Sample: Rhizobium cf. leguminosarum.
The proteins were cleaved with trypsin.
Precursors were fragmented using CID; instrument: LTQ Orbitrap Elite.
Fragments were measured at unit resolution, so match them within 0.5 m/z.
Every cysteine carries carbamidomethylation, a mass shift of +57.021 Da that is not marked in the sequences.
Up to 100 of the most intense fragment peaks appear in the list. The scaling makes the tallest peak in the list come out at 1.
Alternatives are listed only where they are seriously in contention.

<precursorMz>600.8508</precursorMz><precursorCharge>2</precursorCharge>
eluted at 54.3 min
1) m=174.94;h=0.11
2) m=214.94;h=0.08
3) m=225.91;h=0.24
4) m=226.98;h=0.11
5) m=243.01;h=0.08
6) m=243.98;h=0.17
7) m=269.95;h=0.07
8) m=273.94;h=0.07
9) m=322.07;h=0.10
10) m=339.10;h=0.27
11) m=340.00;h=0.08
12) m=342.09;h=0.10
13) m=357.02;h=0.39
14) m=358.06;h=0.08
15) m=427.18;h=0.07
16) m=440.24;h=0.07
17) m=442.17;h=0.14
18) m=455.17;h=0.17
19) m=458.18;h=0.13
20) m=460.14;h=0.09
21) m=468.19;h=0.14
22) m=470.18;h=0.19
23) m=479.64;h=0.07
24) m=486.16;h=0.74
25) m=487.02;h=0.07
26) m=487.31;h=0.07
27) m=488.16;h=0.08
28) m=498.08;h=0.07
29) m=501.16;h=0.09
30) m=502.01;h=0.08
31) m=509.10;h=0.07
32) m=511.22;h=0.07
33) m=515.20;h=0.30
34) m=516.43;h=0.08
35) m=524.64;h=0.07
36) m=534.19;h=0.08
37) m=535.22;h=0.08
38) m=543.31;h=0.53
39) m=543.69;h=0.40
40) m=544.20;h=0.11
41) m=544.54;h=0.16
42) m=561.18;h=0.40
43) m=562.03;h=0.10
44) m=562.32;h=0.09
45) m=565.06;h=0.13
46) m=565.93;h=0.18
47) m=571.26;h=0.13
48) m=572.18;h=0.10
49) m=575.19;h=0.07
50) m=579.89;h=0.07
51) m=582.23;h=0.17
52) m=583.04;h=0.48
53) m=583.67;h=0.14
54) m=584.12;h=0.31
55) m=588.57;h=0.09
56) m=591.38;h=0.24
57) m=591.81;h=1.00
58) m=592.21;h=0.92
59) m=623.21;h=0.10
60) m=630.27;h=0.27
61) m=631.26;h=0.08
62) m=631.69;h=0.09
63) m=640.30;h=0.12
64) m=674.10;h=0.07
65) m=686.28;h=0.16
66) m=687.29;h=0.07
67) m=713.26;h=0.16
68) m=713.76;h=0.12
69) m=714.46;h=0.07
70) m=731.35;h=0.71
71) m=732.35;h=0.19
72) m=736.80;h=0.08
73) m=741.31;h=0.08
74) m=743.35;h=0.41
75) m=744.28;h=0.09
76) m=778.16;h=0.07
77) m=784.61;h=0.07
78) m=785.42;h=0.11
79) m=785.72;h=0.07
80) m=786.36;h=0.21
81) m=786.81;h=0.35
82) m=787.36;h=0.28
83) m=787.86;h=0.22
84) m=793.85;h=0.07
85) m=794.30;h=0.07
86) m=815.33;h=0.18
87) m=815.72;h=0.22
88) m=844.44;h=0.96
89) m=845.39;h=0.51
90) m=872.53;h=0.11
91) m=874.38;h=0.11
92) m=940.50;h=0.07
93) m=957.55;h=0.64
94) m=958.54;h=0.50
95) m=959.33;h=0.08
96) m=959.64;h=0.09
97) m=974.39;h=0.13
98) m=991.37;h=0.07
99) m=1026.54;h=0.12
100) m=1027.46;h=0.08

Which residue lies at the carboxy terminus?
Arginine [R].

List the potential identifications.
DKLTLDQLVR, very high

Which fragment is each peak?
y(1) = 174.94, b(2) = 243.98, b(3)-H2O = 339.10, b(3) = 357.02, b(3) M+1 = 358.06, b(4)-H2O = 440.24, b(4) = 458.18, y(4) = 515.20, y(9)^2 = 543.31, b(5) = 571.26, precursor-H2O^2 = 591.81, y(5) = 630.27, y(5) M+1 = 631.26, b(6) = 686.28, b(6) M+1 = 687.29, y(6) = 743.35, y(6) M+1 = 744.28, a(7) = 786.36, y(7) = 844.44, y(7) M+1 = 845.39, y(8)-NH3 = 940.50, y(8) = 957.55, b(9) = 1026.54, b(9) M+1 = 1027.46

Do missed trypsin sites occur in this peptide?
Missed after K2; count 1.